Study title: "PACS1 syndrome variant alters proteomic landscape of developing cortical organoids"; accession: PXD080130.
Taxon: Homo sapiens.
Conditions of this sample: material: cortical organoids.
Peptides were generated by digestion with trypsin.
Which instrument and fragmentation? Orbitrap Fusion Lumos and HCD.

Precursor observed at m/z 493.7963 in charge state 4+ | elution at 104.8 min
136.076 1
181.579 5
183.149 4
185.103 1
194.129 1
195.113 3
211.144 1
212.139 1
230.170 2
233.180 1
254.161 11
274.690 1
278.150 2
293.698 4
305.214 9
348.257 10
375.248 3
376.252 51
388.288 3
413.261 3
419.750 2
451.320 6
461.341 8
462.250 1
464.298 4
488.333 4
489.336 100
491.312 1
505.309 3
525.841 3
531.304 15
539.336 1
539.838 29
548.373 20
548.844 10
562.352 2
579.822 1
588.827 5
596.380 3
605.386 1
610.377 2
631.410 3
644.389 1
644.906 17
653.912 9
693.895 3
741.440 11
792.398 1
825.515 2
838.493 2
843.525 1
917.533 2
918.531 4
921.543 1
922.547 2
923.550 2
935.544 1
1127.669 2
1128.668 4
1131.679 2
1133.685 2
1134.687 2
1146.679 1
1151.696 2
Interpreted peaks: 451.320 (y1+ +K(tmtpro)), 548.373 (y2+ +P), 274.690 (y2++), 462.250 (y5++ +PPT(ph)), 588.827 (y7++ +PR), 693.895 (y9++ +PL), 376.252 (b1+ +(tmtpro)-A), 489.336 (b2+ +L), 631.410 (y3-H3PO4+), 825.515 (y5-H3PO4+), 413.261 (y5-H3PO4++), 491.312 (y6-H3PO4++), 539.838 (y7-H3PO4++), 579.822 (y7-H2O++), 596.380 (y8-H3PO4++), 644.906 (y9-H3PO4++), 348.257 (a1+), 461.341 (a2+), 183.149 (internal LP-CO), 195.113 (internal PP), 211.144 (internal LP), 254.161 (internal PR), 464.298 (internal PLPR), 305.214 (intact tag)
Best candidate: (tmtpro)-ALPPLPRPPT(ph)PK(tmtpro) (prob. 0.99)
Mods: a TMTpro tag on the N-terminus, phosphorylation on T10 and a TMTpro tag on K12 | Theoretical neutral mass: 1971.1568 Da | Precursor error: -0.3 ppm | Share of listed intensity explained: 71% | Bonds covered: 7 of 11 | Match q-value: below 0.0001 | Taxon: Homo sapiens | Order not shown by the fragments: P4-L5, P6-R7, P8-T10